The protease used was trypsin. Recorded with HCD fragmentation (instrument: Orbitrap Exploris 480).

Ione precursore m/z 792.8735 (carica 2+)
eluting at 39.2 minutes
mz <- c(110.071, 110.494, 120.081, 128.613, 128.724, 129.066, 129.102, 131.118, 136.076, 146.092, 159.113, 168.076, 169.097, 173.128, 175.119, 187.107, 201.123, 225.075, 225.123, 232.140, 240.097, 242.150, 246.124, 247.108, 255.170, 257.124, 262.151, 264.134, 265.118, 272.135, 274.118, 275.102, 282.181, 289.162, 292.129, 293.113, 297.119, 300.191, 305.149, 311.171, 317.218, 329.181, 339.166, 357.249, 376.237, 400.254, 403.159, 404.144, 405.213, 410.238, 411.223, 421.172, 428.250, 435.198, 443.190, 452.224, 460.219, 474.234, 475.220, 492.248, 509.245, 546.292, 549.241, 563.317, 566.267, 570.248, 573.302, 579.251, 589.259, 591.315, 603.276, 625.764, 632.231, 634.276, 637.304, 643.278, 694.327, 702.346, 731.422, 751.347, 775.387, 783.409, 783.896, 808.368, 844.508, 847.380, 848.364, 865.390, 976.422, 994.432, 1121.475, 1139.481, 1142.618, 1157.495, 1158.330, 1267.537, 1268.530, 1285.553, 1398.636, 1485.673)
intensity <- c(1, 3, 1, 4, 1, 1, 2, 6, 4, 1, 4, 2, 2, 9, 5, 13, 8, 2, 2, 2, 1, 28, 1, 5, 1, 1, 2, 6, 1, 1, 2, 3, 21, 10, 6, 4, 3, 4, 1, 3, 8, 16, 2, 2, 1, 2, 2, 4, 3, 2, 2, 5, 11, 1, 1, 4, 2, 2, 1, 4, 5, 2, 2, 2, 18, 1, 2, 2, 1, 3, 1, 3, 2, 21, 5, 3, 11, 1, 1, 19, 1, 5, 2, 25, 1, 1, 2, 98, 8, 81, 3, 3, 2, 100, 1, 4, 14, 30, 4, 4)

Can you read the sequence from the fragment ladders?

A precursor at m/z 792.8735 with charge 2+ means a neutral mass of 1583.732 Da.

y ions, from the C-terminus, starting at water plus a proton (19.018):
y1 175.119: +156.101 = R
y2 232.140: +57.021 = G
y3 289.162: +57.022 = G
y4 452.224: +163.062 = Y
y5 509.245: +57.021 = G
y6 566.267: +57.022 = G
y7 637.304: +71.037 = A
y8 694.327: +57.023 = G
y9 751.347: +57.020 = G
y10 808.368: +57.021 = G
y11 865.390: +57.022 = G
y12 994.432: +129.042 = E
y13 1157.495: +163.063 = Y
y14 1285.553: +128.058 = Q
y15 1398.636: +113.083 = L/I
y16 1485.673: +87.037 = S
Going from the last y ion to the whole peptide (MH+): 99.07 = V

With a proton (1.007) as the starting point, the b ladder from the N-terminus reads:
b2 187.107: +186.100 = a gap that could be S + V
b3 300.191: +113.084 = L/I
b4 428.250: +128.059 = Q
b5 591.315: +163.065 = Y

The matched sequence, VSIQYEGGGGAGGYGGR, has a theoretical mass of 1583.733 Da. The mass differences alone cannot distinguish L from I.

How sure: 0.99
Peaks accounted for:
y1 175.119
y2 232.140
y3 289.162
y4 452.224
y5 509.245
y6 566.267
y7 637.304
y8 694.327
y9 751.347
y10 808.368
y11 865.390
y12 994.432
y13 1157.495
y13 2+ 579.251
y14 1285.553
y14 2+ 643.278
y15 1398.636
y16 1485.673
b2 187.107
b3 300.191
b4 428.250
b5 591.315
y3-NH3 272.135
y4-NH3 435.198
y6-NH3 549.241
y11-NH3 848.364
y12-H2O 976.422
y13-H2O 1139.481
y13-H2O 2+ 570.248
y14-H2O 1267.537
y14-NH3 1268.530
y14-H2O 2+ 634.276
b2-H2O 169.097
b3-H2O 282.181
b4-H2O 410.238
b4-NH3 411.223
b5-H2O 573.302
b6-H2O 702.346
a2 159.113
a4 400.254
a5 563.317
int. GA 129.066
int. SI-CO 173.128
int. SI 201.123
int. IQ 242.150
int. QY-CO 264.134
int. YE-CO 265.118
int. YE-H2O 275.102
int. QY 292.129
int. YE 293.113
int. SIQ-H2O 311.171
int. SIQ 329.181
int. QYE-H2O 403.159
int. IQY 405.213
int. QYE 421.172
int. SIQY 492.248
imm. Y 136.076